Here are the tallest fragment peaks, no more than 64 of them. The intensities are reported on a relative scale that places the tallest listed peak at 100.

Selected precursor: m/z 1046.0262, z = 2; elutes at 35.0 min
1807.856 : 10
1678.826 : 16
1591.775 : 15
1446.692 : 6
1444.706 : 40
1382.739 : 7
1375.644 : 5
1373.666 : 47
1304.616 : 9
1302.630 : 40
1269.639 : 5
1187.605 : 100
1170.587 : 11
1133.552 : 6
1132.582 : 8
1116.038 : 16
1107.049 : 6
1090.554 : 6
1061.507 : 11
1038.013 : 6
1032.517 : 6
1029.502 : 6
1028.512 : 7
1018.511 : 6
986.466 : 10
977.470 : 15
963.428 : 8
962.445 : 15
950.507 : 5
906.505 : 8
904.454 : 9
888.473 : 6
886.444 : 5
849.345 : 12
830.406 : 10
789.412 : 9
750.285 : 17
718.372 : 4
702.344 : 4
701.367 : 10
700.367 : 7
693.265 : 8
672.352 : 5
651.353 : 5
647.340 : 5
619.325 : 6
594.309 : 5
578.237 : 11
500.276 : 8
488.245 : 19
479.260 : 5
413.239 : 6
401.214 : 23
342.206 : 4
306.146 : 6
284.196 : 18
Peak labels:
* 401.21 = y3 +PER
* 488.25 = y4 +S
* 701.37 = y6 +NV
* 830.41 = y7 +E
* 977.47 = y8 +F
* 1090.55 = y9 +L
* 1187.61 = y10 +P
* 594.31 = y10^2
* 1302.63 = y11 +D
* 1373.67 = y12 +A
* 1444.71 = y13 +A
* 1591.78 = y14 +F
* 1678.83 = y15 +S
* 1807.86 = y16 +E
* 284.20 = b3 +ALV
* 413.24 = b4 +E
* 500.28 = b5 +S
* 647.34 = b6 +F
* 718.37 = b7 +A
* 789.41 = b8 +A
* 904.45 = b9 +D
* 1170.59 = y10-NH3
* 700.37 = b7-H2O
* 886.44 = b9-H2O
* 306.15 = int. SFA
Possible peptides:
* ALVESFAADPLFENVSPER: 99%
Mass error: +2.8 ppm
Species: Myxococcus xanthus
Measured neutral mass: 2090.038 Da

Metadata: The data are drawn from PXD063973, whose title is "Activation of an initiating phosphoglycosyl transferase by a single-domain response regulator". The biological source of the sample is Myxococcus xanthus DK 1622. Conditions of this sample: strain: DK1622 background; material: cells. The protein sample was treated with trypsin for digestion. For these measurements the instrument was Orbitrap Exploris 480 and fragmentation was done by HCD.